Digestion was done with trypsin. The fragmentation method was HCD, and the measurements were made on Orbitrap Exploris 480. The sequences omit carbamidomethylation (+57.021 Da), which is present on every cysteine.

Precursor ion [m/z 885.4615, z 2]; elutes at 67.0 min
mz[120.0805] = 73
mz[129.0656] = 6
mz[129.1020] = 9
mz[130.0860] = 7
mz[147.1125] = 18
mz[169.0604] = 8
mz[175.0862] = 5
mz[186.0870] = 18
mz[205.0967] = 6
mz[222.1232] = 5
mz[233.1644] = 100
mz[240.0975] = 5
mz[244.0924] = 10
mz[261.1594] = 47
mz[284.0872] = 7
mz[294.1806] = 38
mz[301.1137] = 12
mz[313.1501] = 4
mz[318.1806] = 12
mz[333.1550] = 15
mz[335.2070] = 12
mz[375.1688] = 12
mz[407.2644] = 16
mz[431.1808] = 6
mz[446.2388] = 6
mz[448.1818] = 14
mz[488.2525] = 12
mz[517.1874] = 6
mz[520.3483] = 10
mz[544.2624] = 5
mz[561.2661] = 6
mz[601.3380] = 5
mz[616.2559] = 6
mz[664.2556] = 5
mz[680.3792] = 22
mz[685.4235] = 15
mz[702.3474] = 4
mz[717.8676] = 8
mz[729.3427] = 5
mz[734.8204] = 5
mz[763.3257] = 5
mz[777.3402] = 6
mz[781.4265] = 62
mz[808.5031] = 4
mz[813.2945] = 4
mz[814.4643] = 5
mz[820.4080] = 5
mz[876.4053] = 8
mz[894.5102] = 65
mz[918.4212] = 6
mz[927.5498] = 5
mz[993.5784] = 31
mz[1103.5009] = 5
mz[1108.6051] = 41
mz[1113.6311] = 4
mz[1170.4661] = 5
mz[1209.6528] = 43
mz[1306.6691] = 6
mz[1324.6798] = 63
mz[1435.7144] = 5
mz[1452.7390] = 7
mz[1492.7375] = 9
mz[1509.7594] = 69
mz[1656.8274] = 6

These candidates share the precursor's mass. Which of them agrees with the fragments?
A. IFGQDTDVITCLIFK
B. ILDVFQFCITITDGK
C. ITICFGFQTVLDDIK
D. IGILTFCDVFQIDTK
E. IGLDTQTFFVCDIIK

IFGQDTDVITCLIFK, choice A. b and y ion matches: 20 for A, 2 for B, 3 for C, 2 for D and 2 for E.

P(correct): 0.99
Explained peaks: 233.1644 a2; 120.0805 imm(F); 1509.7594 y13; 894.5102 y7; 1324.6798 y11; 781.4265 y6; 261.1594 b2; 1209.6528 y10; 1108.6051 y9; 294.1806 y2; 993.5784 y8; 680.3792 y5; 147.1125 y1; 186.0870 internal GQ; 407.2644 y3; 333.1550 internal FGQ; 448.1818 internal FGQD; 375.1688 internal ITC; 301.1137 internal GQD; 318.1806 b3; 488.2525 internal ITCL; 520.3483 y4; 244.0924 internal QD; 129.1020 y1-18; 1492.7375 y13-17; 876.4053 b8; 717.8676 y12-18^2; 130.0860 y1-17; 1452.7390 y12; 1306.6691 y11-18; 561.2661 b5; 1656.8274 y14; 777.3402 b7; 205.0967 internal FG; 446.2388 b4; 820.4080 y14-17^2; 1435.7144 y12-17